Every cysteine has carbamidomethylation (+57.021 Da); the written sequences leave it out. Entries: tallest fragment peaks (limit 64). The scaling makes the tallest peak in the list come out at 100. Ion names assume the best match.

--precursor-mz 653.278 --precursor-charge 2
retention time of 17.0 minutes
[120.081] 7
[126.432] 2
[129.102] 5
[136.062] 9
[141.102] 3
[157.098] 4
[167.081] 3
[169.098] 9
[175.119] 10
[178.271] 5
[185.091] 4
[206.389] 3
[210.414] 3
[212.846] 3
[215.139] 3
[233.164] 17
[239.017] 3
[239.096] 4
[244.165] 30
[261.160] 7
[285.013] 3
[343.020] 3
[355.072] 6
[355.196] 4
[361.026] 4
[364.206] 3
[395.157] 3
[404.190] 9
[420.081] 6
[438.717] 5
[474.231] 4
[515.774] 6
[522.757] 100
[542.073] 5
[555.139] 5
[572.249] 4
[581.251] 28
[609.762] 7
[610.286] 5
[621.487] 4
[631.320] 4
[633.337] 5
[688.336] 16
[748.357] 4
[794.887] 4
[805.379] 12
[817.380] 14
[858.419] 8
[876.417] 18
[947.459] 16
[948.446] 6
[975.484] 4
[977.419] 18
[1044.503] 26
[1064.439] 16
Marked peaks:
y1 +R: 175.119
y4 +GGD: 404.190
y6 +NL: 631.320
y7 +G: 688.336
y8 +E: 817.380
y9 +C: 977.419
y10 +S: 1064.439
y11^2 +P: 581.251
y12^2 +G: 609.762
y11-H2O^2: 572.249
Possible sequences:
#1 SGPSCEGNLGGDR: 0.99
Modified residues: only the fixed ones | Theoretical neutral mass: 1304.5415 Da | Share of listed intensity explained: 24% | Bond coverage: 9 of 12 | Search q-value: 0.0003 | Observed mass: 1304.541 Da | Residues the ladder does not order: N8-L9, G10-D12

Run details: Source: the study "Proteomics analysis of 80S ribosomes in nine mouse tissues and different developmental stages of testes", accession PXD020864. Taxon: Mus musculus. Recorded for this sample: material: testis; time: 4 weeks postnatal; extract: 80S ribosome (monosome) proteins. The digest was prepared with trypsin. The measurements used Orbitrap Fusion Lumos as the mass spectrometer and HCD for fragmentation.